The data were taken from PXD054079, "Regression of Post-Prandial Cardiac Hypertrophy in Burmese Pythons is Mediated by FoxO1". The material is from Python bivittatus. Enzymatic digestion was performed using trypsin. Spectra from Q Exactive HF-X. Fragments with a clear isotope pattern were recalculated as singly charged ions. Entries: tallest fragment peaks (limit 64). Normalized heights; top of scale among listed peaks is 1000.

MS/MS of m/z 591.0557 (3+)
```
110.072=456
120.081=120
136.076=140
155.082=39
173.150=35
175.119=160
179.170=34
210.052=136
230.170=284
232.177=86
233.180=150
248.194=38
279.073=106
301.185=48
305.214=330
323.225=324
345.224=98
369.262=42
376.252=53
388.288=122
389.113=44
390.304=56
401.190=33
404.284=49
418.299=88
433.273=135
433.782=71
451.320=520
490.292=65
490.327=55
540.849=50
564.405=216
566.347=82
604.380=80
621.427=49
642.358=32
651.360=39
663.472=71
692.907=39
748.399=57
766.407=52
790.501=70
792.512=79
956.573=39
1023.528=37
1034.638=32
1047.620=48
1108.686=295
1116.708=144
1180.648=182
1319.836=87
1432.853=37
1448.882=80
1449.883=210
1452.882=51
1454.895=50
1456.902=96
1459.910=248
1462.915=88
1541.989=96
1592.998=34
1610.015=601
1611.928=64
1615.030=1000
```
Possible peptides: {"(tmtpro)-K(tmtpro)ELEVLK(tmtpro)": "60%", "(tmtpro)-K(tmtpro)EIEVIK(tmtpro)": "30%", "(tmtpro)-K(tmtpro)EIEVLK(tmtpro)": "5%"}
Neutral mass: 1770.145 Da
Identified fragments under the best match: 305.214 is tag ion | 369.262 is b1++ | 433.782 is b2++ | 451.320 is y1 | 490.327 is b3++ | 564.405 is y2 | 604.380 is b5++ | 663.472 is y3 | 792.512 is y4 | 1034.638 is y6 | 1108.686 is b4